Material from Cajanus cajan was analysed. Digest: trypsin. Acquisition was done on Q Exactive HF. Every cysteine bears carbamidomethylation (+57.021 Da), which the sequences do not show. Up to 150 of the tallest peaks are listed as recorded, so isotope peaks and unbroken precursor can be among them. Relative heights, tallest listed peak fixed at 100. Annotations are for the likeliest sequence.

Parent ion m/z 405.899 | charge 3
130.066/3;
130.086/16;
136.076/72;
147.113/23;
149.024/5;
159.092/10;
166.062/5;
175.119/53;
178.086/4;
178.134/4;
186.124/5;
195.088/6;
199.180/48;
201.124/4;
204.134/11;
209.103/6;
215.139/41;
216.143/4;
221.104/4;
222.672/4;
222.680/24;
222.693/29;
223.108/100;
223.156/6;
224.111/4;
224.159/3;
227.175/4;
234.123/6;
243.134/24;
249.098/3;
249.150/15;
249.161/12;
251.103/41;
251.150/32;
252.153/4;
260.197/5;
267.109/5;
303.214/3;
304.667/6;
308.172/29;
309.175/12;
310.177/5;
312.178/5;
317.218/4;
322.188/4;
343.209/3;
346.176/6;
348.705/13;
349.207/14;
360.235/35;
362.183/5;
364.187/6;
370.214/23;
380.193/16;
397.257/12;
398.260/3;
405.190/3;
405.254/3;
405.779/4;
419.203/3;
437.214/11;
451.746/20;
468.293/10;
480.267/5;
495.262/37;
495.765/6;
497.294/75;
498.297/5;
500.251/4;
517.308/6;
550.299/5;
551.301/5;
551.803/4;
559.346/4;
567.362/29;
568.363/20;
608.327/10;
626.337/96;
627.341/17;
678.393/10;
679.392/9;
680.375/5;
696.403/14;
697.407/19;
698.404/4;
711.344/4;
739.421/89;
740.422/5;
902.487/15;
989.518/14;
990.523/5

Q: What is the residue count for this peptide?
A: A total of 10 residues.

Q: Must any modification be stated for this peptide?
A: Nope.

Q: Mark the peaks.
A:
136.076 → imm. Y
175.119 → y(1)
186.124 → int GK
195.088 → int HG
199.180 → a(2)
201.124 → int LS
215.139 → int IE-CO
216.143 → int IE-CO+i
223.108 → int SY-CO
224.111 → int SY-CO+i
227.175 → b(2)
243.134 → int IE
249.098 → int EH-H2O
249.150 → y(4)^2
251.103 → int SY
267.109 → int EH
303.214 → y(2)
304.667 → y(5)-H2O^2
343.209 → y(3)-NH3
346.176 → int LSY-H2O
360.235 → y(3)
362.183 → int IEH-H2O
364.187 → int LSY
370.214 → y(6)^2
380.193 → int IEH
437.214 → int IEHG
451.746 → y(7)^2
480.267 → y(4)-NH3
495.262 → y(8)^2
495.765 → y(8)^2+i
497.294 → y(4)
498.297 → y(4)+i
608.327 → y(5)-H2O
626.337 → y(5)
627.341 → y(5)+i
739.421 → y(6)
740.422 → y(6)+i
902.487 → y(7)
989.518 → y(8)
990.523 → y(8)+i

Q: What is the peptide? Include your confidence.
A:
1. ILSYIEHGKR (0.99)

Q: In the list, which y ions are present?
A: y1, y2, y3, y4, y5, y6, y7 and y8.